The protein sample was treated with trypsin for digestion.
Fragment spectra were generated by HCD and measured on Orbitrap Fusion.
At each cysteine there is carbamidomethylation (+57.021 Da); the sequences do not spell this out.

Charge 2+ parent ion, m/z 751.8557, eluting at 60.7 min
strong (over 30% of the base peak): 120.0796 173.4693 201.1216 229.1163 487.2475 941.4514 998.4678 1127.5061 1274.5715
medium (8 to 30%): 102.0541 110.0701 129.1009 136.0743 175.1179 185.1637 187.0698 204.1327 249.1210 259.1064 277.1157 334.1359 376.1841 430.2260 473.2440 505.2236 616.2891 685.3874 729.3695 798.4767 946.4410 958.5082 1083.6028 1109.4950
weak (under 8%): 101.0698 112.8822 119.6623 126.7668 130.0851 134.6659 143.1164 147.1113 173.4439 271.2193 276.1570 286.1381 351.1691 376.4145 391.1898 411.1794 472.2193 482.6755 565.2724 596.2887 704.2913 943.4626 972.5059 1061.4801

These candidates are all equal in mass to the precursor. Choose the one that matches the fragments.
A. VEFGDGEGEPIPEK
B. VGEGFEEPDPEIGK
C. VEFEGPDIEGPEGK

Best fit: C
Matched b and y ions: 6 for A, 3 for B and 13 for C.

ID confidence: very high, 99%
Explained peaks: [(147.1113, "y1"), (204.1327, "y2"), (430.2260, "y4"), (487.2475, "y5"), (616.2891, "y6"), (729.3695, "y7"), (941.4514, "y9"), (998.4678, "y10"), (1127.5061, "y11"), (1274.5715, "y12"), (229.1163, "b2"), (376.1841, "b3"), (505.2236, "b4"), (129.1009, "y1-H2O"), (130.0851, "y1-NH3"), (1109.4950, "y11-H2O"), (201.1216, "a2"), (187.0698, "int EG"), (249.1210, "int EF-CO"), (259.1064, "int EF-H2O"), (277.1157, "int EF"), (334.1359, "int FEG"), (102.0541, "imm(E)"), (120.0796, "imm(F)")]